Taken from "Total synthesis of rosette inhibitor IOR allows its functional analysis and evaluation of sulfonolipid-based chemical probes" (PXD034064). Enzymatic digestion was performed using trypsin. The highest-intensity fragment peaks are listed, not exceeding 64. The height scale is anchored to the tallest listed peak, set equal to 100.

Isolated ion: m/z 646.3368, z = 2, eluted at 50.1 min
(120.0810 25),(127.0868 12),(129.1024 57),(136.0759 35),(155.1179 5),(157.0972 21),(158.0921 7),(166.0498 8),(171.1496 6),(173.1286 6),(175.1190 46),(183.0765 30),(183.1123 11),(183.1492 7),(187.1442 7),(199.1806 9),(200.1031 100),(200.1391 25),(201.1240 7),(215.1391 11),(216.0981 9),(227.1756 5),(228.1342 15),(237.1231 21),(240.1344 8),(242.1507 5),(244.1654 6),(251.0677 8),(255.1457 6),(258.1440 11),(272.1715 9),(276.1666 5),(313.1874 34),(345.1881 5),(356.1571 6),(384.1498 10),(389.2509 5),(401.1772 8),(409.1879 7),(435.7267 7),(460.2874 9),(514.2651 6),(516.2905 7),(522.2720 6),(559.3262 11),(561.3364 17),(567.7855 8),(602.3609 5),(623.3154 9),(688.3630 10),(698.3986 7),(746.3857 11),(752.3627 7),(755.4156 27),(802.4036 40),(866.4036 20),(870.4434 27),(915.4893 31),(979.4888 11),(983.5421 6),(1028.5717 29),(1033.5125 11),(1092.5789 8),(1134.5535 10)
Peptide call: AQLLNETLSM(ox)R
Match probability: 99%
Molecular formula: C53H94N16O19S
Error: -0.9 ppm
Explained intensity: 42%
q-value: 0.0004
Protein: Rho-GAP domain-containing protein (PTSG_02614, F2U2T4)
Protein positions: 121-131
Measured neutral mass: 1290.659 Da
Order not fixed by the main ion series: A1-Q2, S9-M10
Identified fragments: 158.0921 y1-NH3; 175.1190 y1; 183.0765 b2-NH3; 200.1031 b2; 313.1874 b3; 345.1881 y3-CH4SO; 409.1879 y3; 522.2720 y4; 623.3154 y5; 688.3630 y6-CH4SO; 752.3627 y6; 802.4036 y7-CH4SO; 866.4036 y7; 915.4893 y8-CH4SO; 979.4888 y8; 1028.5717 y9-CH4SO; 1092.5789 y9